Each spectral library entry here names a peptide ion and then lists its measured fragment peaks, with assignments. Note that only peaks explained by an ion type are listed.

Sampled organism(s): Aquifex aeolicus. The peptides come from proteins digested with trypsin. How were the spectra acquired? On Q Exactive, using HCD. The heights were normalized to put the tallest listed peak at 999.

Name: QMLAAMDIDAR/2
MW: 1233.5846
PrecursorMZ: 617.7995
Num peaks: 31
157.134 42 internal-LA-CO
158.092 31 y1-NH3
175.119 134 y1
185.128 65 internal-LA
232.111 251 a2
242.095 323 b2-H2O
243.078 53 b2-NH3
246.156 883 y2
260.106 276 b2
318.113 21 internal-AMD
344.154 34 y3-NH3
355.180 150 b3-H2O
356.163 472 b3-NH3
361.183 87 y3
373.190 180 b3
389.150 25 internal-AAMD
426.216 119 b4-H2O
427.200 293 b4-NH3
444.227 21 b4
474.267 250 y4
497.251 66 b5-H2O
498.238 76 b5-NH3
589.294 330 y5
608.794 366 parent-H2O++
720.333 557 y6
743.315 69 b7-H2O
791.371 862 y7
862.407 999 y8
971.433 125 b9-H2O
975.491 886 y9
1106.529 84 y10
Match confidence: 99%

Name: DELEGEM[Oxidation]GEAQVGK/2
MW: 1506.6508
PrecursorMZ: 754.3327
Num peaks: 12
204.134 526 y2
215.140 166 internal-EL-CO
217.081 343 a2
243.133 207 internal-EL
245.076 999 b2
303.202 174 y3
358.163 327 b3
502.299 220 y5
688.363 183 y7
835.398 171 y8
1021.459 745 y10
1150.508 310 y11
Match confidence: 99%

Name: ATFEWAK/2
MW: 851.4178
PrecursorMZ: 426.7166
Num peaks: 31
155.082 49 b2-H2O
159.092 334 immonium W
173.092 332 b2
200.140 56 y2-H2O
201.124 22 y2-NH3
218.150 314 y2
221.129 241 internal-TF-CO
230.129 29 internal-WA-CO
231.113 107 internal-TF-H2O
249.124 181 internal-TF
258.124 42 internal-WA
259.108 23 internal-FE-H2O
277.118 193 internal-FE
288.134 35 internal-EW-CO
298.119 34 internal-EW-H2O
302.150 42 b3-H2O
316.130 43 internal-EW
340.674 61 y5++
378.164 62 internal-TFE
387.166 34 internal-EWA
387.207 28 y3-NH3
391.198 34 y6++
404.229 578 y3
417.711 27 parent-H2O++
463.197 187 internal-FEW
515.262 184 y4-H2O
533.272 494 y4
534.236 79 internal-FEWA
680.341 999 y5
763.378 27 y6-H2O
781.388 217 y6
Match confidence: 99%